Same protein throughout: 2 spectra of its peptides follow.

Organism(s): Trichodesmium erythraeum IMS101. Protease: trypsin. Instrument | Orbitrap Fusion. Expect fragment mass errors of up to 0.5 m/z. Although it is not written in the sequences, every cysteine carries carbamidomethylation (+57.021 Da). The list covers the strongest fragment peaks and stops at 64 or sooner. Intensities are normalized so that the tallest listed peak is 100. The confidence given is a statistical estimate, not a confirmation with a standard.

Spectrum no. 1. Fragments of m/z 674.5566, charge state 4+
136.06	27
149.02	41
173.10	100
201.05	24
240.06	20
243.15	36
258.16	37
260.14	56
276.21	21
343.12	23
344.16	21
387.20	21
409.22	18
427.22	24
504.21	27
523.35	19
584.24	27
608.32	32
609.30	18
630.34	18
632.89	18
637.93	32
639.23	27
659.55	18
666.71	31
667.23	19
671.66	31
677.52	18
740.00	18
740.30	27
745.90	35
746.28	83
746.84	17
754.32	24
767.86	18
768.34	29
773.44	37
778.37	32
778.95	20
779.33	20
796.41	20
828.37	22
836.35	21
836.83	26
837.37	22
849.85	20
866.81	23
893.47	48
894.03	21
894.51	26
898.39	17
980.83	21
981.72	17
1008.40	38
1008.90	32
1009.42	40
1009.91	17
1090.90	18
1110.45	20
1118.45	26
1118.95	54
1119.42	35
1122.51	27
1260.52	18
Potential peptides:
- MQTVGYSEQHSTSHTQFNQVEEK	99%
Peaks accounted for:
136.06	27	imm(Y)
149.02	41	none
173.10	100	none
201.05	24	none
240.06	20	none
243.15	36	none
258.16	37	none
260.14	56	b_2
276.21	21	y_2
343.12	23	b_3-H2O
344.16	21	none
387.20	21	y_3-H2O
409.22	18	none
427.22	24	none
504.21	27	y_4
523.35	19	none
584.24	27	none
608.32	32	none
609.30	18	none
630.34	18	y_10++
632.89	18	none
637.93	32	none
639.23	27	none
659.55	18	none
666.71	31	none
667.23	19	none
671.66	31	none
677.52	18	none
740.00	18	none
740.30	27	none
745.90	35	none
746.28	83	y_6
746.84	17	none
754.32	24	none
767.86	18	none
768.34	29	y_13++
773.44	37	none
778.37	32	b_14-H2O++
778.95	20	none
779.33	20	none
796.41	20	none
828.37	22	none
836.35	21	none
836.83	26	y_14++
837.37	22	none
849.85	20	none
866.81	23	none
893.47	48	y_7
894.03	21	none
894.51	26	none
898.39	17	none
980.83	21	none
981.72	17	none
1008.40	38	y_17++
1008.90	32	none
1009.42	40	none
1009.91	17	none
1090.90	18	none
1110.45	20	none
1118.45	26	none
1118.95	54	y_19++
1119.42	35	none
1122.51	27	y_9
1260.52	18	none

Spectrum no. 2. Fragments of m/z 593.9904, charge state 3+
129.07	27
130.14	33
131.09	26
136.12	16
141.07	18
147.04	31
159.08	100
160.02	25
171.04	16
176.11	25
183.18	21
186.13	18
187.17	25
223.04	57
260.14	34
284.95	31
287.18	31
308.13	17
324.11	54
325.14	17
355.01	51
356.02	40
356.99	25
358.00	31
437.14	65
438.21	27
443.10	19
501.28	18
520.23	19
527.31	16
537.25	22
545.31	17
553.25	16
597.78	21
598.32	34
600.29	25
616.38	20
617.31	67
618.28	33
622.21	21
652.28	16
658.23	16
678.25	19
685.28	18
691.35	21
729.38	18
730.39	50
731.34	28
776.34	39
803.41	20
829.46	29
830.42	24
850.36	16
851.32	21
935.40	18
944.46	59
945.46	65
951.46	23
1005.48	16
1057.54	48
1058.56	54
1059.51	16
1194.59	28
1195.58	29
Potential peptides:
- TGQIWHIDVINGWIK	99%
Peaks accounted for:
129.07	27	y_1-H2O
130.14	33	none
131.09	26	none
136.12	16	none
141.07	18	b_2-H2O
147.04	31	y_1
159.08	100	none
160.02	25	none
171.04	16	none
176.11	25	none
183.18	21	none
186.13	18	none
187.17	25	none
223.04	57	none
260.14	34	y_2
284.95	31	none
287.18	31	b_3
308.13	17	none
324.11	54	none
325.14	17	none
355.01	51	none
356.02	40	none
356.99	25	none
358.00	31	none
437.14	65	none
438.21	27	none
443.10	19	none
501.28	18	none
520.23	19	y_9-H2O++
527.31	16	none
537.25	22	none
545.31	17	none
553.25	16	none
597.78	21	none
598.32	34	y_10++
600.29	25	y_5-NH3
616.38	20	none
617.31	67	y_5
618.28	33	y_5 isotope
622.21	21	none
652.28	16	none
658.23	16	none
678.25	19	none
685.28	18	none
691.35	21	y_11++
729.38	18	none
730.39	50	y_6
731.34	28	y_6 isotope
776.34	39	none
803.41	20	none
829.46	29	y_7
830.42	24	none
850.36	16	none
851.32	21	none
935.40	18	none
944.46	59	y_8
945.46	65	none
951.46	23	b_8
1005.48	16	none
1057.54	48	y_9
1058.56	54	none
1059.51	16	none
1194.59	28	y_10
1195.58	29	none

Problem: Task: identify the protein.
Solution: Phytanoyl-CoA dioxygenase (Tery_3102, Q10ZT9).

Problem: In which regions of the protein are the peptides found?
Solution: MQTVGYSEQHSTSHTQFNQVEEK (1-23), TGQIWHIDVINGWIK (128-142).

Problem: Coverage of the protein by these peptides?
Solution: Covered residues: 38/281 (14%).